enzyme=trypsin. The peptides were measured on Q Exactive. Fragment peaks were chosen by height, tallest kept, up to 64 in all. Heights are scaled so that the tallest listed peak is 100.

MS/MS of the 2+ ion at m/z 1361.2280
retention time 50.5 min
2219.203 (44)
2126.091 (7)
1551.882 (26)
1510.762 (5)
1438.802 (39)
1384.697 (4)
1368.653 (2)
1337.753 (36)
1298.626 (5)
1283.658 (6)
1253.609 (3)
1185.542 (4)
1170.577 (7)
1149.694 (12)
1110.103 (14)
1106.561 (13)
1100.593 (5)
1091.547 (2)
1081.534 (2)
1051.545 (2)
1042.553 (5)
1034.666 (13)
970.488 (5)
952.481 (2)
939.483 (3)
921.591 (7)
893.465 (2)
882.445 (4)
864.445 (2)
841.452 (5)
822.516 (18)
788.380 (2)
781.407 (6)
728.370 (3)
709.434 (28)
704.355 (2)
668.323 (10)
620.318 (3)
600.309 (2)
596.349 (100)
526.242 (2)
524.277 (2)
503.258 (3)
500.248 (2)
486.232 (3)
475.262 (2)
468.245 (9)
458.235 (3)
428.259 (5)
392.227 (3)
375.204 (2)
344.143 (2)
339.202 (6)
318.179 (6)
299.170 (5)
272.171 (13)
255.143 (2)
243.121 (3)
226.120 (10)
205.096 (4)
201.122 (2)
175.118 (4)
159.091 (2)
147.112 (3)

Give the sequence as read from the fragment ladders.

At charge 2+, a precursor m/z of 1361.2280 gives a neutral mass of 2720.441 Da.

y ions: C-terminus first, starting mass water plus a proton (19.018):
y1 175.118: +156.100 = R
y2 272.171: +97.053 = P
y ion 428.259: +156.088 = perhaps R, or G + V (order unknown)
y ion 596.349: +168.090 = perhaps A + P (order unknown)
y ion 709.434: +113.085 = L/I
y ion 822.516: +113.082 = L/I
y ion 921.591: +99.075 = V
y ion 1034.666: +113.075 = L/I
y ion 1149.694: +115.028 = D
y ion 1337.753: +188.059 = perhaps G + M (order unknown)
y ion 1438.802: +101.049 = T
y ion 1551.882: +113.080 = L/I
y ion 2219.203: +667.321 = a stretch of undetermined residues
Beyond the last y ion, up to the whole peptide (MH+): 502.25 = a stretch of undetermined residues

b ladder, starting at 1.007 for a proton, read from the N-terminus:
b2 205.096: +204.089 = perhaps F + G (order unknown)
b3 318.179: +113.083 = L/I
b4 375.204: +57.025 = G
b5 503.258: +128.054 = Q
b6 600.309: +97.051 = P
b7 728.370: +128.061 = Q
b8 841.452: +113.082 = L/I
b9 970.488: +129.036 = E
b11 1170.577: +200.089 = perhaps A + E (order unknown)
b12 1283.658: +113.081 = L/I
b13 1384.697: +101.039 = T
b ion 2126.091: +741.394 = a stretch of undetermined residues

Combined: [204.089 Da]LGQPQLE[200.089 Da]LT[188.059 Da]DLVLL[168.090 Da][156.088 Da]PR. These steps give only the mass of each gap. I and L are not distinguished.

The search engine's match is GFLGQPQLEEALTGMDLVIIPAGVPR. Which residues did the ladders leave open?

The gap of 204.089 is GF, calculated 204.090.
The gap of 200.089 is EA, calculated 200.080.
The gap of 188.059 is GM, calculated 188.062.
The gap of 168.090 is PA, calculated 168.090.
The gap of 156.088 is GV, calculated 156.090.
Peptide mass: 2720.457 Da (calculated).

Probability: 90%
Peak identities:
175.118: y1
205.096: b2
255.143: y2-NH3
272.171: y2
299.170: internal LGQ
318.179: b3
339.202: internal PQL
375.204: b4
428.259: y4
468.245: internal PQLE
475.262: a5
486.232: b5-NH3
503.258: b5
596.349: y6
600.309: b6
668.323: internal PQLEEA
709.434: y7
728.370: b7
822.516: y8
841.452: b8
921.591: y9
952.481: b9-H2O
970.488: b9
1034.666: y10
1081.534: b10-H2O
1110.103: y21(2+)
1149.694: y11
1170.577: b11
1283.658: b12
1337.753: y13
1384.697: b13
1438.802: y14
1551.882: y15
2126.091: b20
2219.203: y21